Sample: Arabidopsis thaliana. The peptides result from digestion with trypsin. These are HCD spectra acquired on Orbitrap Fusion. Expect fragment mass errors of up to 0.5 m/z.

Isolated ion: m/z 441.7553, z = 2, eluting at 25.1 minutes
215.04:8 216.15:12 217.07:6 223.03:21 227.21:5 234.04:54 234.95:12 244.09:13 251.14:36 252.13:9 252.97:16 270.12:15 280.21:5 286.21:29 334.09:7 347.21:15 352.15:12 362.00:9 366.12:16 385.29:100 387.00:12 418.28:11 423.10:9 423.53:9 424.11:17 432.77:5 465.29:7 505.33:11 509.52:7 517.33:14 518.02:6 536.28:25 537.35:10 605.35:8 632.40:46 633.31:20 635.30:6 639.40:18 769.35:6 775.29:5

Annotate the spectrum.
y2 +SK	234.04
y3 +L	347.21
y4 +A	418.28
y5 +V	517.33
y6 +D	632.40
y7 +H	769.35
y7++	385.29
b2 +LH	251.14
b3 +D	366.12
b4 +V	465.29
b5 +A	536.28
y2-H2O	216.15
p-H2O++	432.77
b5 13C	537.35
y6 13C	633.31

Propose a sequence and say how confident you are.
LHDVALSK
Probability correct: 99%

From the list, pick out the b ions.
b2, b3, b4 and b5.

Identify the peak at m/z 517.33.
m/z 517.33: y5, the last 5 residues (VALSK), charge 1+.

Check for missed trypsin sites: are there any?
Missed cleavages: none.

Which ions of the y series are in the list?
y2, y3, y4, y5, y6 and y7.